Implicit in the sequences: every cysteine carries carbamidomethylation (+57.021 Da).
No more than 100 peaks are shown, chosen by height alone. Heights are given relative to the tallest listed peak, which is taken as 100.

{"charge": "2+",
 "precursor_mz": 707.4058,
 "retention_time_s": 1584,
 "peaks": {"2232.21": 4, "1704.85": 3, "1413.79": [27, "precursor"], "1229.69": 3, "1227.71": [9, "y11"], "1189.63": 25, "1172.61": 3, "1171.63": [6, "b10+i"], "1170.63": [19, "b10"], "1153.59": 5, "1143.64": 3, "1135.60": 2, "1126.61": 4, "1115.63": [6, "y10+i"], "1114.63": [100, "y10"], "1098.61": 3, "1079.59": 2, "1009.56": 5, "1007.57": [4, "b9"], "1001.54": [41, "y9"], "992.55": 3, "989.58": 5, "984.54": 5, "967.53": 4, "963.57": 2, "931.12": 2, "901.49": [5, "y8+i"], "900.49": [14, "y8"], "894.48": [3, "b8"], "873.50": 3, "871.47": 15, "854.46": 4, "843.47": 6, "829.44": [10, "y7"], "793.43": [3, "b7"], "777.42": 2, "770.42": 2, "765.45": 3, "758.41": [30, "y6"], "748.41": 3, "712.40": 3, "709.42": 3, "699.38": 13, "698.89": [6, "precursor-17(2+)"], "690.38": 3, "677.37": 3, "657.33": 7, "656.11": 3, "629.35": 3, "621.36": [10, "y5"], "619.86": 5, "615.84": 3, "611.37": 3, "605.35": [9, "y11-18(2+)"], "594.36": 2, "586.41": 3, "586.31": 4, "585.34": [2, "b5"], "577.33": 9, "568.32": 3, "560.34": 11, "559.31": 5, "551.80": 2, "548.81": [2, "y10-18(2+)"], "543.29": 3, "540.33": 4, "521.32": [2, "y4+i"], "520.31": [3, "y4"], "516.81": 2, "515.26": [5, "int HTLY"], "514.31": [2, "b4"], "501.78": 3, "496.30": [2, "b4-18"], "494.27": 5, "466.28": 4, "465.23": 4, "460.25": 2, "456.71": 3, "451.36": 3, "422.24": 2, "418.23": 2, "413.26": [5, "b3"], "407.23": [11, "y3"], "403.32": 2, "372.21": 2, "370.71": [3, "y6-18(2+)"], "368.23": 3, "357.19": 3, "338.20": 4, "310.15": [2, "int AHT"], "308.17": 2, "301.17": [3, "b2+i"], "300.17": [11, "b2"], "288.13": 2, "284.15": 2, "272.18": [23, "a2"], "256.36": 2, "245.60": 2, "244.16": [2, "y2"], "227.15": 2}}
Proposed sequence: WILTAAHTLYPK
ID confidence: probable, 85%
Also possible: WILTAAHTIYPK, outside chance, 5%
These differ only by I and L, which have the same mass.
Formula: C69H104N16O16
Calculated mass: 1412.7816 Da
Error: +10.9 ppm
Explained intensity: 59%
Cleavages seen: 10 of 11

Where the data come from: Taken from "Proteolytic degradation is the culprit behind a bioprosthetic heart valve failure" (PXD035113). Material from Homo sapiens was analysed. Protease used: trypsin. These spectra were measured on maXis.